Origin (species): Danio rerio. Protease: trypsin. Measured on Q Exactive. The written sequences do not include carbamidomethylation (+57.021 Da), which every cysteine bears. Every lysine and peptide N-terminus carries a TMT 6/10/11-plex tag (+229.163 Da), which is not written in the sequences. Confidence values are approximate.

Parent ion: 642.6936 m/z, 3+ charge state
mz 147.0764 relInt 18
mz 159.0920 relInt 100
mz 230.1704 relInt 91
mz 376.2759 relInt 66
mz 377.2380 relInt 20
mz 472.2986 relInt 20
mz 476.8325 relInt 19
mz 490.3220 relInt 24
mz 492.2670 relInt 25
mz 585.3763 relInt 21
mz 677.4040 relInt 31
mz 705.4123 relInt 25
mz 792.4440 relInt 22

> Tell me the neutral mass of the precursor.
Mass (neutral) 1925.059 Da, computed as (m/z − 1.00728) × 3.

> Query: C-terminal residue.
Lysine [K].

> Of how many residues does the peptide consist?
Its length is 13 residues.

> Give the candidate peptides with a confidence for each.
FISQSVTWATAEK
Certainty: near certain

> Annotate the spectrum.
159.0920 (imm W), 230.1704 (cleaved tag), 376.2759 (y1), 377.2380 (b1), 490.3220 (b2), 677.4040 (y4), 705.4123 (b4), 792.4440 (b5)

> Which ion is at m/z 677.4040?
m/z 677.4040 corresponds to y4, i.e. the last 4 residues (TAEK), charge 1+.

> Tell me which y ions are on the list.
y1 and y4.

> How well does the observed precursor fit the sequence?
Taking 642.6961 as the calculated m/z, the error equals -3.9 ppm.

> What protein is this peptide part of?
Uncharacterized protein isoform X1 (zgc:172053, A0AC58GCQ5), residues 40 to 52 (shared; other genes: 1).